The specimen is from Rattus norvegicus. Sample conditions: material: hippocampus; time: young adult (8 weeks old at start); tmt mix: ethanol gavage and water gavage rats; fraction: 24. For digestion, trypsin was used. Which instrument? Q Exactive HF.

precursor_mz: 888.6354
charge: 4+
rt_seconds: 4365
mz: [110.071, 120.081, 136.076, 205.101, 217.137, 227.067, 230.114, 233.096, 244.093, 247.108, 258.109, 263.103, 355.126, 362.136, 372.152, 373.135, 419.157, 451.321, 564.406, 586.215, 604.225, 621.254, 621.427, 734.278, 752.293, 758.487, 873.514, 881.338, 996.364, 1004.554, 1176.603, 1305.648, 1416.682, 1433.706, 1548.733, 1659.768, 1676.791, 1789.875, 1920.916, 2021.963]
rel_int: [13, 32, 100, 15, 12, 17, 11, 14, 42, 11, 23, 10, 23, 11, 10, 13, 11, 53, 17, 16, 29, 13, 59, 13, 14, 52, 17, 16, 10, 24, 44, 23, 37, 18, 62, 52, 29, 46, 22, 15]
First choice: QEFDTMEDQAGDYTMLQDQEGDMDHGLK(tmtpro) [0.98]
Mods: a TMTpro tag on K28 | Theoretical neutral mass: 3550.5135 Da | Precursor error: -0.3 ppm | Cleavages seen: 19 of 27 | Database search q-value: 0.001 | Measured neutral mass: 3550.512 Da
Assignments: 110.071 is Imm-H | 120.081 is Imm-F | 136.076 is Imm-Y | 205.101 is TM-CO internal | 230.114 is a2 | 233.096 is TM internal | 244.093 is DQ internal | 258.109 is b2 | 263.103 is FD internal | 355.126 is EDQ-H2O internal | 362.136 is TME internal | 372.152 is QDQ internal | 373.135 is EDQ internal | 451.321 is y1 | 564.406 is y2 | 604.225 is b5-NH3 | 621.254 is b5 | 621.427 is y3 | 734.278 is b6-H2O | 752.293 is b6 | 758.487 is y4 | 873.514 is y5 | 881.338 is b7 | 996.364 is b8 | 1004.554 is y6 | 1176.603 is y8 | 1305.648 is y9 | 1416.682 is y10-NH3 | 1433.706 is y10 | 1548.733 is y11 | 1659.768 is y12-NH3 | 1676.791 is y12 | 1789.875 is y13 | 1920.916 is y14 | 2021.963 is y15